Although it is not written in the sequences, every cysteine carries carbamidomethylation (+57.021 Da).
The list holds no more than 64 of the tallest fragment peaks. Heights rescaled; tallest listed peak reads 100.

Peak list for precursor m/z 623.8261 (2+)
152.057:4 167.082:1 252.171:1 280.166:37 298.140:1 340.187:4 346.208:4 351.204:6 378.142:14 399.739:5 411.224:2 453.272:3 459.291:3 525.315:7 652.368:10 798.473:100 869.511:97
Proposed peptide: S(+79.97)PLAPELIQAK (very high)
PTMs: phosphorylation on S1 | Elemental formula: C53H92N13O19P | Theoretical neutral mass: 1245.6370 Da | Mass error: +0.5 ppm | Explained intensity: 96% | Backbone bonds with an ion: 4 of 10 | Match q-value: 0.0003 | Observed mass: 1245.638 Da | Stretches of unproven order: S1-L3, P5-L7, Q9-K11
Peak labels:
346.21,y3
459.29,y4
798.47,y7
399.74,y7^2+
869.51,y8
378.14,b3
167.08,b2-H3PO4
280.17,b3-H3PO4
351.20,b4-H3PO4
298.14,internal-APE
340.19,internal-PEL
411.22,internal-LAPE
453.27,internal-PELI
652.37,internal-PELIQA

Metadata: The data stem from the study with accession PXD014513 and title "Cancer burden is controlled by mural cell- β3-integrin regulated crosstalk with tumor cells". The sample under study is from Mus musculus. The study asks how beta3-integrin on mural cells (pericytes) controls paracrine crosstalk with tumor cells. Phosphoproteomes were compared between wild-type and beta3-integrin-null pericytes, and between B16F0 melanoma cells treated for 24 hours with conditioned medium from wild-type or beta3-integrin-null pericytes. Sample conditions: extract: TiO2 phosphopeptide enrichment. Digest: trypsin. The data come from Q Exactive Plus.